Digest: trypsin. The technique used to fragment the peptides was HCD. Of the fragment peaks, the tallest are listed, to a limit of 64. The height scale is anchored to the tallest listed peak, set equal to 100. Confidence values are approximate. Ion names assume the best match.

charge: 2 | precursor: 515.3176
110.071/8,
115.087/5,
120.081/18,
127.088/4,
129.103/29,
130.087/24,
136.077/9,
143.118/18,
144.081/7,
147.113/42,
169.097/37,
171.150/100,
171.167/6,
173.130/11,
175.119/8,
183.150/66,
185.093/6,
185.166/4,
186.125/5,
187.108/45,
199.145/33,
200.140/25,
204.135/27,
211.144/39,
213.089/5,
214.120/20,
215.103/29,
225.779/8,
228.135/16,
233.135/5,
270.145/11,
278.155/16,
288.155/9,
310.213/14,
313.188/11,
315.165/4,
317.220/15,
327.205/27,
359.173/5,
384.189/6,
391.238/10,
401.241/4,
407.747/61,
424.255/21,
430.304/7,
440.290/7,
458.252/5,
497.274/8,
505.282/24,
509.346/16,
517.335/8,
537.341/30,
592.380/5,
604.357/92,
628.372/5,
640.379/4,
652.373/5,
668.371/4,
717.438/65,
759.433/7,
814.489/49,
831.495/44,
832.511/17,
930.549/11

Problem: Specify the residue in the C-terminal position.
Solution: That is lysine (K).

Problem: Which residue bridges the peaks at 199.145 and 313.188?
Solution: The spacing comes out at 114.043. That corresponds to asparagine (N), residue mass 114.043.

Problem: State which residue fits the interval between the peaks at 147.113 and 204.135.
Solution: The two peaks differ by 57.022; this matches glycine (G), residue mass 57.021.

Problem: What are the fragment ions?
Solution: 147.113 (y1), 204.135 (y2), 317.220 (y3), 430.304 (y4), 517.335 (y5), 831.495 (y8), 199.145 (b2), 313.188 (b3), 129.103 (y1-18), 130.087 (y1-17), 186.125 (y2-18), 187.108 (y2-17), 171.150 (a2), 200.140 (int NI-28), 214.120 (int VN), 228.135 (int NI), 270.145 (int ISS-18), 288.155 (int ISS), 315.165 (int NIS), 327.205 (int VNI), 401.241 (int ISSL)

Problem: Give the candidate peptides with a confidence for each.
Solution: VVNISSLLGK (confident, 99%)
Probable second peptide in the scan: VDPLVNLMK (2+), giving 215.103 (b2), 278.155 (y2), 391.238 (y3), 505.282 (y4), 717.438 (y6), 814.489 (y7)